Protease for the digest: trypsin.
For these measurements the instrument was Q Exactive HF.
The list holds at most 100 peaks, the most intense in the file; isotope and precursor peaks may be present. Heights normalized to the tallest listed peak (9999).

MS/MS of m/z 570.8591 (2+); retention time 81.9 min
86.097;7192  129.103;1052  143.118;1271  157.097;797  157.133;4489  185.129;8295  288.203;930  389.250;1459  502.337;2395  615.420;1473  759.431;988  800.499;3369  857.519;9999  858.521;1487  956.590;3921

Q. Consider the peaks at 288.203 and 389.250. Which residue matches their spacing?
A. Gap: 101.047 | Match: threonine (T) | Residue mass: 101.048

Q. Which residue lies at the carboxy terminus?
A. It is arginine (R).

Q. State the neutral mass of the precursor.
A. The neutral mass is 1139.704 Da, from (m/z − 1.00728) × 2.

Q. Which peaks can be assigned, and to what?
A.
288.203,y_2
389.250,y_3
502.337,y_4
615.420,y_5
800.499,y_7
857.519,y_8
956.590,y_9
185.129,b_2
157.133,a_2
129.103,int. VG-CO
157.097,int. VG
86.097,imm(L/I)
858.521,y_8 isotope

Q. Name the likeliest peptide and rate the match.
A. LAVGGQLLTIR
Estimated probability: 99%
Lower-ranked matches: -

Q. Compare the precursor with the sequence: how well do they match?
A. The m/z should be 570.8586 in theory, so the error is +0.9 ppm.